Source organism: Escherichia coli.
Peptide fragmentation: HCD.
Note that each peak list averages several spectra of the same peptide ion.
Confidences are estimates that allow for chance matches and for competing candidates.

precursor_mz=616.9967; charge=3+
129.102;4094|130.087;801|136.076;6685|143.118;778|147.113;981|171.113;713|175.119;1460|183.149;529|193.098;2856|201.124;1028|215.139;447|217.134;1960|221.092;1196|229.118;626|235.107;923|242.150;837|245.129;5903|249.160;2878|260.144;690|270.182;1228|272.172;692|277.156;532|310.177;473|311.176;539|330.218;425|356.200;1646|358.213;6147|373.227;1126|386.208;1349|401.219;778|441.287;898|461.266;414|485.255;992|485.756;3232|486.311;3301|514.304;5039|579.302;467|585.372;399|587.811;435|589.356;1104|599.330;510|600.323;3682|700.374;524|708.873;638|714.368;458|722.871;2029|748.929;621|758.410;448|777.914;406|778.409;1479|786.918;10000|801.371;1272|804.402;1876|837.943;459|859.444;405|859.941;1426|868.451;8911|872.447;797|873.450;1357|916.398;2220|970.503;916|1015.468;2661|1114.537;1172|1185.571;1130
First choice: IYGVLERQFRNYYK [99%]
Share of listed intensity explained: 38%
Bonds covered: 7 of 13
Protein: Small ribosomal subunit protein uS4 (rpsD, P0A7V8)
Taxon: Escherichia coli
Order taken from the database: L5-E6, R7-Y12
Assignments:
  786.918 y12 2+
  868.451 y13 2+
  136.076 immonium Y
  129.102 y1-H2O
  249.160 a2
  778.409 y12-NH3 2+
  859.941 y13-NH3 2+
  270.182 internal GVL
  147.113 y1
  130.087 y1-NH3
  708.873 y10 2+
  277.156 b2
  310.177 y2
  579.302 y8-NH3 2+
  758.410 y11 2+
  587.811 y8 2+
  777.914 y12-H2O 2+
  859.444 y13-H2O 2+